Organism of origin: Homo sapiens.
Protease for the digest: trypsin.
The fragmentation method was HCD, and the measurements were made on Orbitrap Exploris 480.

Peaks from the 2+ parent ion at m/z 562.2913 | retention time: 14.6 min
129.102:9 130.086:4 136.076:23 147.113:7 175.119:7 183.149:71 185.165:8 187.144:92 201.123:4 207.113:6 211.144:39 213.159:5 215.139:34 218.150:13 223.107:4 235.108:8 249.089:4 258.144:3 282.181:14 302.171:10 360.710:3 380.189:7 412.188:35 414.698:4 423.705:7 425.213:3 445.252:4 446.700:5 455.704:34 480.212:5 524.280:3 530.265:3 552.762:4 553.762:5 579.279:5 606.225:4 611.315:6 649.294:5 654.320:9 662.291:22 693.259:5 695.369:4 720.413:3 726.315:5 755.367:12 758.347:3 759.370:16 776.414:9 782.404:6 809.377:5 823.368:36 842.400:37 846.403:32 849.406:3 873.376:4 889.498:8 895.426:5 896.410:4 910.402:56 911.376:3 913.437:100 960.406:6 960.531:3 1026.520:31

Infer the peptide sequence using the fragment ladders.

Precursor record: m/z 562.2913 | charge 2+ | neutral mass 1122.568 Da.

Stepping through the y ions from the C-terminus, beginning from water plus a proton (19.018):
y1 175.119: +156.101 = R
y3 425.213: +250.094 = maybe S + Y; order not shown
y5 654.320: +229.107 = maybe Q + T; order not shown
y6 755.367: +101.047 = T
y7 842.400: +87.033 = S
y8 913.437: +71.037 = A
y9 1026.520: +113.083 = L/I
From the last y ion to the intact peptide (MH+): 97.06 = P

b series (read from the N-terminus; start 1.007, a proton):
b2 211.144: +210.137 = maybe L/I + P; order not shown
b3 282.181: +71.037 = A

Putting the steps together: PLAST<gap 229.107><gap 250.094>R. This is not a full sequence. Leu and Ile weigh the same, so both are written L.

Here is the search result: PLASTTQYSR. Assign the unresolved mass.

229.107 Da is TQ, whose residues add up to 229.106.
250.094 Da is YS, whose residues add up to 250.095.
Calculated mass 1122.567 Da; observed 1122.568 Da.

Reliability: 99%
Annotation: {"175.119": "y1 +R", "425.213": "y3 +YS", "654.320": "y5 +TQ", "755.367": "y6 +T", "842.400": "y7 +S", "913.437": "y8 +A", "1026.520": "y9 +L", "211.144": "b2 +PL", "282.181": "b3 +A", "895.426": "y8-18", "896.410": "y8-17", "183.149": "a2", "480.212": "internal TQYS", "136.076": "imm. Y"}